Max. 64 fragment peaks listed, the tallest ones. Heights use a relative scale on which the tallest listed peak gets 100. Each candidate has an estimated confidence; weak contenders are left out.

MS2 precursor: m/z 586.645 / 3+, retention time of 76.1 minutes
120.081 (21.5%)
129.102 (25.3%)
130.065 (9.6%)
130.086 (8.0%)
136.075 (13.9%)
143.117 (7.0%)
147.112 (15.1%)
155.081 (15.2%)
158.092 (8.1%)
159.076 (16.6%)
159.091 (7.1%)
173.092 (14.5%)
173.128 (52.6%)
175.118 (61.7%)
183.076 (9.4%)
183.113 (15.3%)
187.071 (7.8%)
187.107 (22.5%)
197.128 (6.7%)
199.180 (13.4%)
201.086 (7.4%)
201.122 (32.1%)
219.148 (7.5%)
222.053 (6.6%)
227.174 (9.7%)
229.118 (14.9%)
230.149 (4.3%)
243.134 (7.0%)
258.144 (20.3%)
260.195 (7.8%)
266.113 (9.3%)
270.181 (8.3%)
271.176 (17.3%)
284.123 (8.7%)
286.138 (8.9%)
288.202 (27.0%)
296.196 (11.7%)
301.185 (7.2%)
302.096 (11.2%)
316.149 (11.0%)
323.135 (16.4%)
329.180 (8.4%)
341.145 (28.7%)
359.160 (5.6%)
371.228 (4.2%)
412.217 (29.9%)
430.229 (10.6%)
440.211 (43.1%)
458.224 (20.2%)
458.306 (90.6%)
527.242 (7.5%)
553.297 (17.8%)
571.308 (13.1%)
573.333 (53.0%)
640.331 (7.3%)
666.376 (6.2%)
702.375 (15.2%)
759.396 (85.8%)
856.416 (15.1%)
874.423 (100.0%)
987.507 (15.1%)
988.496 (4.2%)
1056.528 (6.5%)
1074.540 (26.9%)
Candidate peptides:
1. EATGVLLSIDGEDGIIR (99%)
Formula: C75H128N20O28; Monoisotopic mass: 1756.9207 Da; Intensity explained: 77%; Bond coverage: 12 of 16; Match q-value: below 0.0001; Taxon: Mus musculus; Precursor neutral mass: 1756.913 Da
Peak labels:
m/z 175.118: y1
m/z 288.202: y2
m/z 458.306: y4
m/z 573.333: y5
m/z 702.375: y6
m/z 759.396: y7
m/z 874.423: y8
m/z 987.507: y9
m/z 1074.540: y10
m/z 201.086: b2
m/z 458.224: b5
m/z 571.308: b6
m/z 158.092: y1-NH3
m/z 271.176: y2-NH3
m/z 856.416: y8-H2O
m/z 1056.528: y10-H2O
m/z 183.076: b2-H2O
m/z 284.123: b3-H2O
m/z 341.145: b4-H2O
m/z 440.211: b5-H2O
m/z 553.297: b6-H2O
m/z 666.376: b7-H2O
m/z 173.092: a2
m/z 430.229: a5
m/z 159.076: int. TG
m/z 173.128: int. LS-CO
m/z 183.113: int. LS-H2O
m/z 187.071: int. GE
m/z 199.180: int. LL-CO
m/z 201.122: int. LS
m/z 227.174: int. LL
m/z 229.118: int. ID
m/z 258.144: int. TGV
m/z 270.181: int. GVL
m/z 286.138: int. IDG
m/z 302.096: int. DGE
m/z 316.149: int. SID
m/z 329.180: int. ATGV
m/z 371.228: int. TGVL

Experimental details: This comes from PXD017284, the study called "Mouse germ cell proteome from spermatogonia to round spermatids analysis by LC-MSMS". Taxonomy: Mus musculus. Conditions of this sample: material: male germ cells; fraction: fraction 1. enzyme=trypsin. Measured on Q Exactive HF (HCD).